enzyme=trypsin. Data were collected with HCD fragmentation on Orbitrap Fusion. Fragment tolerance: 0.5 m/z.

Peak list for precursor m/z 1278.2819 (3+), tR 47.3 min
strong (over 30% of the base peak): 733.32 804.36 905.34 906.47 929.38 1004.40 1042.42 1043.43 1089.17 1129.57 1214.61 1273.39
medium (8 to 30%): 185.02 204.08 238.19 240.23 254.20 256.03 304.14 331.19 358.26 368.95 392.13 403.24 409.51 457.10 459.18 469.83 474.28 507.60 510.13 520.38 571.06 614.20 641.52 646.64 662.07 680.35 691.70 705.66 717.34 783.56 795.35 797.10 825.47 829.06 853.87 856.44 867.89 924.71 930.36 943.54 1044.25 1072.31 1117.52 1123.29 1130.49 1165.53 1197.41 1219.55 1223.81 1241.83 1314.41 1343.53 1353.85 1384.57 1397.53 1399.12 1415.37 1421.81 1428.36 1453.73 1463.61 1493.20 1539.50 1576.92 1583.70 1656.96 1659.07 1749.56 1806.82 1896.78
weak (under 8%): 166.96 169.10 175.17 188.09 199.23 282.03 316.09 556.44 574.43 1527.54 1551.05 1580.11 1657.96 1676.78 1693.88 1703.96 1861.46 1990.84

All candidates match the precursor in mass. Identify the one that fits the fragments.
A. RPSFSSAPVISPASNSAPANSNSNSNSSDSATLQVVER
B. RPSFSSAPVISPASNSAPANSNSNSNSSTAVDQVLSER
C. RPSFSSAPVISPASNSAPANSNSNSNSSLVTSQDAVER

Option C. For the b and y ions, the match counts are 23 for A, 21 for B and 27 for C.

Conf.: almost certain
Assigned peaks: 175.17 -> y1, 304.14 -> y2, 403.24 -> y3, 474.28 -> y4, 717.34 -> y6, 804.36 -> y7, 905.34 -> y8, 1004.40 -> y9, 1117.52 -> y10, 1693.88 -> y16, 1089.17 -> y21++, 1551.05 -> y31++, 254.20 -> b2, 733.32 -> b7, 929.38 -> b9, 1042.42 -> b10, 1129.57 -> b11, 1384.57 -> b14, 829.06 -> b17++, 1214.61 -> b25++, 1415.37 -> b29++, 1676.78 -> y16-NH3, 1990.84 -> y19-H2O, 1343.53 -> y27-H2O++, 1493.20 -> y30-H2O++, 1806.82 -> b19-H2O, 906.47 -> y8 iso1, 930.36 -> b9 iso1, 1043.43 -> b10 iso1, 1130.49 -> b11 iso1